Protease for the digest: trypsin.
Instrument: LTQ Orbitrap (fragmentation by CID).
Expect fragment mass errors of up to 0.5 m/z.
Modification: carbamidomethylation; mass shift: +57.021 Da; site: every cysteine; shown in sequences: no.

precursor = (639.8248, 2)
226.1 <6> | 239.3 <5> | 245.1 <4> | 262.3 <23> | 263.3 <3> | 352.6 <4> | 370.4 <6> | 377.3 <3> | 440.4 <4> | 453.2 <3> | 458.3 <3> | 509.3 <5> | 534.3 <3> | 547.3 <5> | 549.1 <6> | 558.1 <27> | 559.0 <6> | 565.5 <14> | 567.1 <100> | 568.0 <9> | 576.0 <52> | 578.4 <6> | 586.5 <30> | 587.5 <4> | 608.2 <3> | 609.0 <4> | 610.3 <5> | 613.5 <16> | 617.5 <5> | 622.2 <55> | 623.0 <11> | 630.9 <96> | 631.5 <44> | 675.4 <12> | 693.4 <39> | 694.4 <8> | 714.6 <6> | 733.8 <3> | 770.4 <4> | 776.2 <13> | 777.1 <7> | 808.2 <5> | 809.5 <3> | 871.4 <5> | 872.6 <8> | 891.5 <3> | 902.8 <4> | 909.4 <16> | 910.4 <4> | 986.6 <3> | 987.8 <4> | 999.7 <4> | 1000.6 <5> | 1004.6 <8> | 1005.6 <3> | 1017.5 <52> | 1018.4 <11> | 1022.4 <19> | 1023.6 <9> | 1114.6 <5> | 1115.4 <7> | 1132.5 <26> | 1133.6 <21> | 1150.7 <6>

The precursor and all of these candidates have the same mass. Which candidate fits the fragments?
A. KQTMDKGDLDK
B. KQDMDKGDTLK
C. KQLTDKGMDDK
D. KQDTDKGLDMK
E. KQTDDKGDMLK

Answer: C (KQLTDKGMDDK). In terms of matched b and y ions, the counts are 10 for A, 6 for B, 17 for C, 5 for D and 5 for E.

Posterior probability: 0.99
What each peak is: 239.3 -> b(2)-H2O, 245.1 -> y(2)-NH3, 262.3 -> y(2), 370.4 -> b(3), 377.3 -> y(3), 453.2 -> b(4)-H2O, 547.3 -> y(5)-H2O, 565.5 -> y(5), 567.1 -> b(10)²⁺ or y(10)-H2O²⁺, 576.0 -> y(10)²⁺, 586.5 -> b(5), 587.5 -> b(5) M+1, 630.9 -> parent-H2O²⁺, 675.4 -> y(6)-H2O, 693.4 -> y(6), 694.4 -> y(6) M+1, 714.6 -> b(6), 891.5 -> y(8)-H2O, 909.4 -> y(8), 910.4 -> y(8) M+1, 999.7 -> b(9)-H2O, 1000.6 -> b(9)-NH3, 1004.6 -> y(9)-H2O, 1017.5 -> b(9), 1018.4 -> b(9) M+1, 1022.4 -> y(9), 1023.6 -> y(9) M+1, 1114.6 -> b(10)-H2O, 1132.5 -> b(10), 1133.6 -> b(10) M+1, 1150.7 -> y(10)